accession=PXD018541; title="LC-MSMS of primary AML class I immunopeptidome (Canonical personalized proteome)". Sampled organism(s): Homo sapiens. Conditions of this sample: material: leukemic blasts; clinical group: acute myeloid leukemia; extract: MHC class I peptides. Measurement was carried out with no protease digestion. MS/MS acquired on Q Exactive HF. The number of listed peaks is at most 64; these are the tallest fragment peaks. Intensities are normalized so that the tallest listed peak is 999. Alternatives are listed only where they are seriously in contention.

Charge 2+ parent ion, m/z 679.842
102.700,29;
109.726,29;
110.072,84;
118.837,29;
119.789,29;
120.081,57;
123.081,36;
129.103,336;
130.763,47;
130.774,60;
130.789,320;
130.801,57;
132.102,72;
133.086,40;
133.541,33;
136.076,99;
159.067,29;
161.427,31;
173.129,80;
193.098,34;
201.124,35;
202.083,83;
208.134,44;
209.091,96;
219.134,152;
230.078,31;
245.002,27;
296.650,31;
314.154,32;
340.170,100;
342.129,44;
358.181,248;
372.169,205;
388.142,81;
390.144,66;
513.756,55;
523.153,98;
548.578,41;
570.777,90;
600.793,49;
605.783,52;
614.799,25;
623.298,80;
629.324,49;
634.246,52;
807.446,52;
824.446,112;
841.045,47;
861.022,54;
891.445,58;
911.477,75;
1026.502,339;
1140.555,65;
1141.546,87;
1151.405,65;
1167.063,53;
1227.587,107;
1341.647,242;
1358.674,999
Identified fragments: 132.10: y1; 219.13: y2; 891.45: y8; 209.09: b2; 824.45: b7; 911.48: b8; 1026.50: b9; 513.76: b9²⁺; 1140.56: b10; 570.78: b10²⁺; 1227.59: b11; 201.12: y2-H2O; 605.78: b11-NH3²⁺; 1358.67: precursor
Proposed peptide: (-17.03)-QPMKRTVSDNSL - almost certain, 99%
Modifications: cyclisation to pyroglutamate on the N-terminus
Calculated mass: 1357.6660 Da
Share of listed intensity explained: 40%
Bonds covered: 7 of 11
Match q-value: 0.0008
Protein's organism: Homo sapiens
Stretches of unproven order: Q1-P2, M3-K4, R5-V7